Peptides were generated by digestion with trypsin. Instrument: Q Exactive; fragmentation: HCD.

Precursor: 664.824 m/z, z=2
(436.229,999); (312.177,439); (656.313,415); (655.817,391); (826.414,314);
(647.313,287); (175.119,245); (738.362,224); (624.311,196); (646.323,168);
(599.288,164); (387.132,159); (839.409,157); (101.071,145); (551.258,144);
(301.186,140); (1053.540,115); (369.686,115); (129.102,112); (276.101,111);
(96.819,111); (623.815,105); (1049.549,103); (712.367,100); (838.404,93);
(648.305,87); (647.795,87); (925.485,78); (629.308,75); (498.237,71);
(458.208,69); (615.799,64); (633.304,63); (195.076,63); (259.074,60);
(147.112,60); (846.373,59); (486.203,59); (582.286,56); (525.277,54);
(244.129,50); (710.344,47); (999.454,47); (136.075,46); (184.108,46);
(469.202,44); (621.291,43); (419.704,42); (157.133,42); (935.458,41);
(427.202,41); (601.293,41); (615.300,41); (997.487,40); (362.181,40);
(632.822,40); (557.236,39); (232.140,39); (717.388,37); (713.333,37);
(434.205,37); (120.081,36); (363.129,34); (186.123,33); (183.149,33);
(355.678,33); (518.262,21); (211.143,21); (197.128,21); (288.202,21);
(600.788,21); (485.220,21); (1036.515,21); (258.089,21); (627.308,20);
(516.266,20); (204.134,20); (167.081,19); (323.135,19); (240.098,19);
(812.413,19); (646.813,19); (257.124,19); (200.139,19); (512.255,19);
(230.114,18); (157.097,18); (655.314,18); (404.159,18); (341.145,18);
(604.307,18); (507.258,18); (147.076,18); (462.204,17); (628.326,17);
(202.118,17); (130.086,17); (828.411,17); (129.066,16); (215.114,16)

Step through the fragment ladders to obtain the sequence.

The precursor's neutral mass is 1327.633 Da, given m/z 664.824 and charge 2+.

y-ion series, C-terminus onward, starting at 19.018 (water plus a proton):
y1 175.119: +156.101 = R
y2 312.177: +137.058 = H
y3 427.202: +115.025 = D
y4 498.237: +71.035 = A
y5 599.288: +101.051 = T
y6 712.367: +113.079 = L/I
y7 826.414: +114.047 = N
y8 925.485: +99.071 = V
y9 1053.540: +128.055 = Q
MH+ exceeds the last y ion by 275.10, corresponding to a mass that would fit M(+15.99) + Q

b ladder, read from the N-terminal end, beginning with a proton (1.007):
b2 276.101: +275.094 = a mass that would fit M(+15.99) + Q
b3 404.159: +128.058 = Q

That gives {275.094}QVNLTADHR; these steps do not settle the rest. Each L may be isoleucine.

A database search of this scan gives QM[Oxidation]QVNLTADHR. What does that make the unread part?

- QM[Oxidation]: calculated 275.094, observed 275.094
Whole peptide: calculated 1327.630 Da, measured 1327.633.

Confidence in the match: very strong, 99%
Peaks accounted for: y2 = 312.177, precursor-NH3++ = 656.313, precursor-H2O++ = 655.817, y7 = 826.414, y1 = 175.119, y5 = 599.288, b3-NH3 = 387.132, a1 = 101.071, y9 = 1053.540, b2 = 276.101, y6 = 712.367, y8 = 925.485, y4 = 498.237, b2-NH3 = 259.074, b4-NH3 = 486.203, b9-H2O = 999.454, y3 = 427.202, precursor-CH4SO++ = 632.822, b6-NH3 = 713.333, y9-H2O++ = 518.262, y10++ = 600.788, b4-H2O = 485.220, y9-NH3 = 1036.515, b2-H2O = 258.089, b3 = 404.159